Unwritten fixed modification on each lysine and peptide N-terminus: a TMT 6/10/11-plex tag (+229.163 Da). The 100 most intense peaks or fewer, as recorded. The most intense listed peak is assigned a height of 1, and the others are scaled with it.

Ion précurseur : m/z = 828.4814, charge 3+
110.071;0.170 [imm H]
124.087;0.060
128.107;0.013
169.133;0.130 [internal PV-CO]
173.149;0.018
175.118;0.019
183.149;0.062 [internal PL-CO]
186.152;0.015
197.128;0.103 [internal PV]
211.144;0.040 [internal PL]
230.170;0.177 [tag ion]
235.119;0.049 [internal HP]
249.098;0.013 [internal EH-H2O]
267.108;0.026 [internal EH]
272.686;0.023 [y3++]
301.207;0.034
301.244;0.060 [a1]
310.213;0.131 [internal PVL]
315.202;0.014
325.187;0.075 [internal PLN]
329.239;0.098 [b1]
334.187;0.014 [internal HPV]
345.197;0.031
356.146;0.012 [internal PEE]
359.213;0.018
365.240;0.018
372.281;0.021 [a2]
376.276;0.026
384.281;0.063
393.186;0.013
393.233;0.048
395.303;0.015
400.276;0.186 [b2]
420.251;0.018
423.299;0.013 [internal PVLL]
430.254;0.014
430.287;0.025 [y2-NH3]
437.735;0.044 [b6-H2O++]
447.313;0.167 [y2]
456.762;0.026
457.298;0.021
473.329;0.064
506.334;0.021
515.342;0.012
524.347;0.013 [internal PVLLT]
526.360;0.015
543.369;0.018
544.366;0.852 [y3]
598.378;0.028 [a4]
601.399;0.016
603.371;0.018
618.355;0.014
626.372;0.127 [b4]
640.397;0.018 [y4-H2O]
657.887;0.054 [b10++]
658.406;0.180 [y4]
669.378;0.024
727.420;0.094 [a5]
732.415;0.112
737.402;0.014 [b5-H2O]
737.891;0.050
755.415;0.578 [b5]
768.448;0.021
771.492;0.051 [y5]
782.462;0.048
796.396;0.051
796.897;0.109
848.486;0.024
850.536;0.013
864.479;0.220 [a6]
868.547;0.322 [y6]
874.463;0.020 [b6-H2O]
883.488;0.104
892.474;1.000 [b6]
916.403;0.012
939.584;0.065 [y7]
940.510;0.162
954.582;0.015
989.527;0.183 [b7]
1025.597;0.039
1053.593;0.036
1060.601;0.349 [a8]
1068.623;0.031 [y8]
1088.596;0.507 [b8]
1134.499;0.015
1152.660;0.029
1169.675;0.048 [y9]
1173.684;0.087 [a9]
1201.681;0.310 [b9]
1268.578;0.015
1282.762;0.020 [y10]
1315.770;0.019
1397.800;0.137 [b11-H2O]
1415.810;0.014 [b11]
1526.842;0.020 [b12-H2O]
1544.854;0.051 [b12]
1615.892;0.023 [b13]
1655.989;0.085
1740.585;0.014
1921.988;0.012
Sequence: VAPEEHPVLLTEAPLNPKA
Confidence: near certain
Mods: only the fixed ones | Formula: C108[13C]8H189N25[15N]2O32 | Theoretical neutral mass: 2482.4201 Da | Error: +0.9 ppm | Matched intensity: 81% | Cleavages seen: 16 of 18 | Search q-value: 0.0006 | Stretches of unproven order: P3-E4, K18-A19

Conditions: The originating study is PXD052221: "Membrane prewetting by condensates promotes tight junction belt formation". Sampled organism(s): Canis lupus familiaris. Sample conditions: strain: MDCK-II. The proteins were cleaved with trypsin. Data were collected on Orbitrap Fusion Lumos.